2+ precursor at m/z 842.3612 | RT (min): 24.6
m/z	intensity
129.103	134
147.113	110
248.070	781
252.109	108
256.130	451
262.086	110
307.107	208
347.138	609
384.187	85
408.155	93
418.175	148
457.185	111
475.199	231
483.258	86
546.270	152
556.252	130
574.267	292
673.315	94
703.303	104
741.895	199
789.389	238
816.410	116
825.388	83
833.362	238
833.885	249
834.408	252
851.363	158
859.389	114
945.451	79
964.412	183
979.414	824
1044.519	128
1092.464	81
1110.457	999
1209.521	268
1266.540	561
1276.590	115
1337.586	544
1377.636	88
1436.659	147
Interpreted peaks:
  307.11 y3 +C(cam)GA
  408.16 y4 +T
  851.36 y8
  979.41 y10 +GA
  1110.46 y11 +M
  1209.52 y12 +V
  1266.54 y13 +G
  1337.59 y14 +A
  1436.66 y15 +V
  248.07 b2 +SC(cam)
  347.14 b3 +V
  418.18 b4 +A
  475.20 b5 +G
  574.27 b6 +V
  833.36 b9 +MGA
  1377.64 b14
  1092.46 y11-H2O
  457.19 b5-H2O
  556.25 b6-H2O
  546.27 a6
  262.09 int(TC(cam))
Suggested sequence: SC(cam)VAGVMGAKEGETC(cam)GA
Estimated confidence: 0.99
Mods: carbamidomethylation on C2 and carbamidomethylation on C15; Chemical formula: C65H110N20O26S3; Explained intensity: 70%; Bonds covered: 9 of 16; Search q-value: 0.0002; From protein: Fibulin-2 (Fbln2, P37889); Species: Mus musculus; Precursor neutral mass: 1682.708 Da; Specificity: one end was not made by the enzyme; Order not shown by the fragments: S1-C2, G8-A9, K10-E13, C15-A17

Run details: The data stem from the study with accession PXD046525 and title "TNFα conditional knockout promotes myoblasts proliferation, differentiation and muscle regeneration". Species of origin: Mus musculus. Sample details: material: primary myoblasts; genotype: floxed control (Tnf flox); time: 2 days differentiation; extract: cytoplasmic protein fraction. Proteolysis was carried out with trypsin. Acquired on Orbitrap Exploris 480 with HCD.